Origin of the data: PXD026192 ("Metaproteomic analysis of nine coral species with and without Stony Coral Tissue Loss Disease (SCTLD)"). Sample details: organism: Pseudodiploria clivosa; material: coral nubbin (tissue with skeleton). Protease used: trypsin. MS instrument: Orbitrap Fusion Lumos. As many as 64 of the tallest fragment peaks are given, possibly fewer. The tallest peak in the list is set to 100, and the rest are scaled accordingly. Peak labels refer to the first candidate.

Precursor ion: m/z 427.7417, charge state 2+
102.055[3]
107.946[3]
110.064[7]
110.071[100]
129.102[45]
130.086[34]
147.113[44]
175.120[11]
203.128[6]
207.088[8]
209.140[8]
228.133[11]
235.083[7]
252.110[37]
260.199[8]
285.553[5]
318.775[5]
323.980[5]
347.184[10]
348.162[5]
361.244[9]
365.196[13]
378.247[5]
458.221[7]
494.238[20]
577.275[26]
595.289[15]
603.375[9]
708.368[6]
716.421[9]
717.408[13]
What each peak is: 110.07 is imm H, 129.10 is y1-H2O, 147.11 is y1, 252.11 is b2, 130.09 is y1-NH3, 577.28 is b5-H2O, 494.24 is b4, 595.29 is b5, 717.41 is y6, 365.20 is b3, 228.13 is NL internal, 347.18 is b3-H2O, 361.24 is y3, 603.38 is y5, 260.20 is y2, 235.08 is b2-NH3, 708.37 is b6, 348.16 is b3-NH3, 102.06 is imm E
Ranked matches:
1. HNLETLK 99%
Chemical formula: C37H63N11O12
Monoisotopic mass: 853.4658 Da
Precursor error: +3.6 ppm
Explained intensity: 84%
Bond coverage: 6 of 6
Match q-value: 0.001
Neutral mass: 853.469 Da
Residues whose order the peaks leave open: none